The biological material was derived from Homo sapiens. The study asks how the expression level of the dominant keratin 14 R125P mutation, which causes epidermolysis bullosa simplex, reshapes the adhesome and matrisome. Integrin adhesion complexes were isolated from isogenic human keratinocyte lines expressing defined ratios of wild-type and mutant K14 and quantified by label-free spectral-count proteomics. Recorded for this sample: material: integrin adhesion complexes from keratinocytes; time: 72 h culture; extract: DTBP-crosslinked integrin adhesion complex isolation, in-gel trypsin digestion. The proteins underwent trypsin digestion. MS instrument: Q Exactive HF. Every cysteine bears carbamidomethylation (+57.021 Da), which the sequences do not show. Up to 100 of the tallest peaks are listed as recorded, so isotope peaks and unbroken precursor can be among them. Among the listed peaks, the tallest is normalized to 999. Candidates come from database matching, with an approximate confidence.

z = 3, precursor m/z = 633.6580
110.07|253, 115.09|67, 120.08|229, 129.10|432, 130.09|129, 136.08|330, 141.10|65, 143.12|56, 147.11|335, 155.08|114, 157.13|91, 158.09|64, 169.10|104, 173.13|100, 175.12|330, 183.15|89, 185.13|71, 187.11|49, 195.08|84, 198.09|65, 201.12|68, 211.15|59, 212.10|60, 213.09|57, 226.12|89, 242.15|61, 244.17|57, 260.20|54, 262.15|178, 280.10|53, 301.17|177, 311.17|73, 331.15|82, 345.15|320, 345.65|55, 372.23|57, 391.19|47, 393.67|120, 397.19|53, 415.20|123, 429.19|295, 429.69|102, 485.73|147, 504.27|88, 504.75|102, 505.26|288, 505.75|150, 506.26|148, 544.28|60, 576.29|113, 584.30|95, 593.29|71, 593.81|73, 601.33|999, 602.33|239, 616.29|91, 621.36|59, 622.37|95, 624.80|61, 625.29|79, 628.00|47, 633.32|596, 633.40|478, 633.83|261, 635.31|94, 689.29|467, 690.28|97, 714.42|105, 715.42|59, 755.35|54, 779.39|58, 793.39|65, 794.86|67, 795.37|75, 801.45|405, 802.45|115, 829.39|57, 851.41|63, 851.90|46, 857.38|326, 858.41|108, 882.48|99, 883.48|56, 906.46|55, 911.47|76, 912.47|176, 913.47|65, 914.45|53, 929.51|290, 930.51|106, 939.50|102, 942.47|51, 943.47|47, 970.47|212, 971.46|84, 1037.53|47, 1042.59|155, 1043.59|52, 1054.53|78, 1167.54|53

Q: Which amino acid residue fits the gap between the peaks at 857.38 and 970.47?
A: The distance between the peaks is 113.09, which fits the residue mass of leucine or isoleucine (L/I), 113.08.

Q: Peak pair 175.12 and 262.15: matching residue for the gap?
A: Observed difference: 87.03. Matching residue: serine (S). Residue mass: 87.03.

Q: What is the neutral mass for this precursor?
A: 1897.952 Da, which is the difference m/z − 1.00728 multiplied by 3.

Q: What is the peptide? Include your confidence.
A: M[Oxidation]CRPQPALQSLPLESR
Assignment confidence: very strong, 99%
Also possible: none found

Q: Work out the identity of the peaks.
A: internal PA-CO at 141.10, internal AL-CO at 157.13, y1-NH3 at 158.09, internal PA at 169.10, internal SL-CO at 173.13, y1 at 175.12, internal LP-CO at 183.15, internal AL at 185.13, internal SL at 201.12, internal LP at 211.15, internal PQ at 226.12, internal LQ at 242.15, y2 at 262.15, y5^2+ at 301.17, b5^2+ at 345.15, b5^2+ iso1 at 345.65, y3 at 391.19, b6^2+ at 393.67, b7^2+ at 429.19, b7^2+ iso1 at 429.69, b8^2+ at 485.73, y5-NH3 at 584.30, b10^2+ at 593.29, y5 at 601.33, y5 iso1 at 602.33, b5 at 689.29, y6 at 714.42, y6 iso1 at 715.42, y7 at 801.45, y7 iso1 at 802.45, a7 at 829.39, b7 at 857.38, b8-CH4SO at 906.46, y8-NH3 at 912.47, y8-NH3 iso1 at 913.47, y8 at 929.51, y8 iso1 at 930.51, a8 at 942.47, a8 iso1 at 943.47, b8 at 970.47, b8 iso1 at 971.46, y9 at 1042.59, y9 iso1 at 1043.59, b10-H2O at 1167.54